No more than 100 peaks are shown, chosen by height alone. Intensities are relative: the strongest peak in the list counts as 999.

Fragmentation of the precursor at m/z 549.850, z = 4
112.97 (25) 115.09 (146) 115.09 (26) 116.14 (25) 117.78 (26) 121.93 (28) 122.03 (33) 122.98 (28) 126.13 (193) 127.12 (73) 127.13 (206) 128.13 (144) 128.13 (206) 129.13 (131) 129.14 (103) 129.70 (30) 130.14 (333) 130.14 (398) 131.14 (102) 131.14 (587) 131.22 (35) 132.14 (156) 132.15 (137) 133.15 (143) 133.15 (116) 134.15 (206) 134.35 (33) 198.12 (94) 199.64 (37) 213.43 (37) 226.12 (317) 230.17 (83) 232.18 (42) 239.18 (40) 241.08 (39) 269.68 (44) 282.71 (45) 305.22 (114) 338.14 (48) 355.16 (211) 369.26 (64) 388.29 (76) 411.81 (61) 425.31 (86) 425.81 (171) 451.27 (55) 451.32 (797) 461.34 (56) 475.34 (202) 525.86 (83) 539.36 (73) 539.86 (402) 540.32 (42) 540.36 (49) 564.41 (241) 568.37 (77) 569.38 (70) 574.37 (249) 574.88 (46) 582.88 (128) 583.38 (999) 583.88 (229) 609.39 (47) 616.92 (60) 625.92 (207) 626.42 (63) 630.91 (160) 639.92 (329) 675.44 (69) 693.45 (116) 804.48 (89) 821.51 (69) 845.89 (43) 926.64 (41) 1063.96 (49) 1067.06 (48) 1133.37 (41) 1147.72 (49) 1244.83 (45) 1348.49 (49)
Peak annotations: 451.32 = y1, 564.41 = y2, 282.71 = y2++, 693.45 = y3, 821.51 = y4, 369.26 = b1++, 425.81 = b2++, 475.34 = b3++, 539.86 = b4++, 583.38 = b5++, 639.92 = b6++, 675.44 = y3-H2O, 804.48 = y4-NH3, 451.27 = y5-NH3++, 574.37 = b5-H2O++, 630.91 = b6-H2O++, 198.12 = internal-PQ-CO, 226.12 = internal-PQ, 355.16 = internal-PQE, 305.22 = cleaved tag, 126.13 = reporter, 127.12 = reporter, 127.13 = reporter, 128.13 = reporter, 128.13 = reporter, 129.13 = reporter, 129.14 = reporter, 130.14 = reporter, 130.14 = reporter, 131.14 = reporter, 131.14 = reporter, 132.14 = reporter, 132.15 = reporter, 133.15 = reporter, 133.15 = reporter, 134.15 = reporter, 540.36 = b4++ 13C, 574.88 = b5-H2O++ 13C, 583.88 = b5++ 13C
Match: (tmtpro)-K(tmtpro)LVESLPQEIK(tmtpro)
Probability: 0.99
Alternatives: none close
PTMs: a TMTpro tag on the N-terminus, a TMTpro tag on K1 and a TMTpro tag on K11 | Formula: C82[13C]21H177N17[15N]6O27 | Bonds covered: 10 of 10 | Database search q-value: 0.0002 | From protein: Large ribosomal subunit protein bL12m (Mrpl12, Q9DB15) | Location: 166-176 | Precursor neutral mass: 2195.371 Da | Order not fixed by the main ion series: none

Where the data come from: The sample material stems from Mus musculus. Sample details: strain: Ts65Dn x B6C3F1 offspring; material: cerebral cortex synaptic fraction; extract: Triton-insoluble synaptic fraction. Peptides were produced with trypsin as the protease. MS instrument: Orbitrap Fusion.